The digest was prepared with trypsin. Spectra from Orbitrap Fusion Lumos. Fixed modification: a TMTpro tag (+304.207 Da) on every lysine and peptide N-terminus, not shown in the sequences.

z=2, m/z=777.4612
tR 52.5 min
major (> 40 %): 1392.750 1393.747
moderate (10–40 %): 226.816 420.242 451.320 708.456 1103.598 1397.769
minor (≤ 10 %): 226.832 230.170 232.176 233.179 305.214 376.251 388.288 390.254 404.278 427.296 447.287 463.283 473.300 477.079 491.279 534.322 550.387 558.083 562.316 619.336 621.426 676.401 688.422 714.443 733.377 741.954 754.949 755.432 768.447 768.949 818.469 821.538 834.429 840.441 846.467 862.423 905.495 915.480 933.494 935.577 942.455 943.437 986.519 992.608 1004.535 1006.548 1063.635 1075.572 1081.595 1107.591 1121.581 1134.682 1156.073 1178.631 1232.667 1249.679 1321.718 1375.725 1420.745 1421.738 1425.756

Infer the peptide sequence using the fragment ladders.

Precursor: m/z 777.4612; charge: 2+; neutral mass: 1552.908 Da.

The y ions, taken from the C-terminus, build up from water plus a proton (19.018):
y1 451.320: +432.302 = K(+304.21)
y2 550.387: +99.067 = V
y3 621.426: +71.039 = A
y4 708.456: +87.030 = S
y5 821.538: +113.082 = L/I
y6 935.577: +114.039 = N
y7 992.608: +57.031 = G
y8 1063.635: +71.027 = A
y9 1134.682: +71.047 = A
Between the last y ion and the whole peptide (MH+): 419.23 = D with the terminal +304.21

b fragments, read from the N-terminus, starting with one proton (1.007):
b1 420.242: +419.235 = D with the terminal +304.21
b2 491.279: +71.037 = A
b3 562.316: +71.037 = A
b4 619.336: +57.020 = G
b5 733.377: +114.041 = N
b6 846.467: +113.090 = L/I
b7 933.494: +87.027 = S
b8 1004.535: +71.041 = A
b9 1103.598: +99.063 = V
From: last b ion; to: whole peptide (MH+ - H2O); difference: 432.31 = K(+304.21)

The sequence assigned to this spectrum is DAAGNLSAVK, and its computed mass is 1552.907 Da. Note that the steps do not separate L from I.

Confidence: 99%
Ion assignments: [(305.214, "whole tag"), (420.242, "b1"), (451.320, "y1"), (463.283, "a2"), (491.279, "b2"), (534.322, "a3"), (550.387, "y2"), (562.316, "b3"), (619.336, "b4"), (621.426, "y3"), (708.456, "y4"), (733.377, "b5"), (768.447, "precursor-H2O(2+)"), (768.949, "precursor-NH3(2+)"), (818.469, "a6"), (821.538, "y5"), (846.467, "b6"), (905.495, "a7"), (915.480, "b7-H2O"), (933.494, "b7"), (935.577, "y6"), (986.519, "b8-H2O"), (992.608, "y7"), (1004.535, "b8"), (1063.635, "y8"), (1103.598, "b9"), (1134.682, "y9")]